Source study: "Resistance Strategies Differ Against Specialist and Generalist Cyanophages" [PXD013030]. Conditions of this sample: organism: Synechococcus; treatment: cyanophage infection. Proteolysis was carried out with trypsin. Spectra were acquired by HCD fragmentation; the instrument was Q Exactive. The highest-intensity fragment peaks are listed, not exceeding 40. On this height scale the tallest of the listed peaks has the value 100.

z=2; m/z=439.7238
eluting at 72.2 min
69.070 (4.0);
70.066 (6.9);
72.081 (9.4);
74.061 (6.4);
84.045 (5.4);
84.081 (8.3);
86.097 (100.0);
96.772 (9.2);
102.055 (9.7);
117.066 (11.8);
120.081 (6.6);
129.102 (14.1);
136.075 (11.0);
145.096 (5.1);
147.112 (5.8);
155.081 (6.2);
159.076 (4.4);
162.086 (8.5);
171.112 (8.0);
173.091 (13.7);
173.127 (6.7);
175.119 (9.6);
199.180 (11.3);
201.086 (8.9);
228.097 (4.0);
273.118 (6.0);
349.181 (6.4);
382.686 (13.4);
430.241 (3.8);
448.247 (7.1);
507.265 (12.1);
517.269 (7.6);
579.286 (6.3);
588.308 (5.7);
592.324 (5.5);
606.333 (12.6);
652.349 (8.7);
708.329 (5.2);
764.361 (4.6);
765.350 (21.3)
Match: IGEMVSSR, 0.99
Modified residues: none
Calculated mass: 877.4328 Da
Precursor error: +0.3 ppm
Matched intensity: 46%
Cleavages seen: 6 of 7
Identified fragments: 86.097: Imm-L/I | 765.350: y7 | 102.055: Imm-E | 175.119: y1 | 72.081: Imm-V | 171.112: b2 | 448.247: y4 | 349.181: y3 | 579.286: y5 | 84.045: Imm-E-H2O | 708.329: y6 | 430.241: y4-H2O